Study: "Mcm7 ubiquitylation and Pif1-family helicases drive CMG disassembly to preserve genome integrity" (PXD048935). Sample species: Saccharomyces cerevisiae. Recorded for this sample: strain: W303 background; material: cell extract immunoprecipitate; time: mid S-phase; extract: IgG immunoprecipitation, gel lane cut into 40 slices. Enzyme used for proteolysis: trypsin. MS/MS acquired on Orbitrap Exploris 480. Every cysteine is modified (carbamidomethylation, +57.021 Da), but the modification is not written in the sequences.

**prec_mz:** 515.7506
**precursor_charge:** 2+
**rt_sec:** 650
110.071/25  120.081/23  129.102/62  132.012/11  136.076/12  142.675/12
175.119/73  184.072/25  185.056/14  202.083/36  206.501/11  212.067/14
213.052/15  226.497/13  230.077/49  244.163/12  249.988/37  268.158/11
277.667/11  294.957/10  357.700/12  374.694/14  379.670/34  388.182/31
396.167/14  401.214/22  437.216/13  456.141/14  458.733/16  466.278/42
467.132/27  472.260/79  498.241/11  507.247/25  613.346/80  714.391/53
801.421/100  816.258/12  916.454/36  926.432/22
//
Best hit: NDSTFYKR - 0.99
PTMs: none
Monoisotopic mass: 1029.4880 Da
Share of listed intensity explained: 51%
Cleavages seen: 6 of 7
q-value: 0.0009
Protein: C-1-tetrahydrofolate synthase, mitochondrial (MIS1, P09440)
Location: 500-507
Species: Saccharomyces cerevisiae
Neutral mass: 1029.487 Da
Order not fixed by the main ion series: Y6-K7
Fragment annotation: 120.081 is immonium F, 136.076 is immonium Y, 175.119 is y1, 202.083 is a2, 212.067 is b2-H2O, 213.052 is b2-NH3, 230.077 is b2, 357.700 is y5++, 401.214 is y6++, 458.733 is y7++, 466.278 is y3, 613.346 is y4, 714.391 is y5, 801.421 is y6, 916.454 is y7